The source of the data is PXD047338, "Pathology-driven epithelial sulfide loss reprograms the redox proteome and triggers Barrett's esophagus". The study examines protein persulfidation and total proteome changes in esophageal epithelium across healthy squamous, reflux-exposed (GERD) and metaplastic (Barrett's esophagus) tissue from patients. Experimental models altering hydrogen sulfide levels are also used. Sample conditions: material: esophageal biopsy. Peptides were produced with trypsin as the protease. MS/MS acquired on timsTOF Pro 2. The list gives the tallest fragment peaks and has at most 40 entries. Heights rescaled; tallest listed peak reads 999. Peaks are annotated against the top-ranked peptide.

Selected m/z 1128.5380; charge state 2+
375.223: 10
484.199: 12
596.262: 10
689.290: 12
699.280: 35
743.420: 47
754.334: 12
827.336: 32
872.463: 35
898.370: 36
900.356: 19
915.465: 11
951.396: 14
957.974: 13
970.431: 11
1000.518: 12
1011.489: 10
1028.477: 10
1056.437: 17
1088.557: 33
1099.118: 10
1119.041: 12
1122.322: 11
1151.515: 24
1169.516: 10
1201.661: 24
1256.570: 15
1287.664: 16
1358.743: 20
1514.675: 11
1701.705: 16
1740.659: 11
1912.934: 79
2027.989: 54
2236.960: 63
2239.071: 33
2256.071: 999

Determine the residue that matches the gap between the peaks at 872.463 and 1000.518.
For a gap of 128.055, the match is glutamine (Q), with residue mass 128.059.

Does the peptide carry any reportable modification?
Nope.

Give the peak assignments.
ion	m/z
y3	375.223
y7	743.420
y8	872.463
y9	1000.518
y12	1287.664
y19	1912.934
y20	2027.989
b6	699.280
b8	827.336
b9	898.370
b11	1056.437
b12	1169.516
b13	1256.570
b10-H2O	951.396
b12-H2O	1151.515
precursor	2256.071
PEEGA internal	484.199

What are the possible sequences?
VEDPEEGAAASISQEPSLADIK
Match confidence: very high, 99%

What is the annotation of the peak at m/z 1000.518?
m/z 1000.518 is assigned as y9, that is, the last 9 residues (QEPSLADIK), charge 1+.

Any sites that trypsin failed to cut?
No.

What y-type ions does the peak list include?
y3, y7, y8, y9, y12, y19 and y20.

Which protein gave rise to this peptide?
Isoform 2 of Solute carrier family 12 member 6 (SLC12A6, Q9UHW9-2), residues 9 to 30; it is shared, with other genes numbering 1.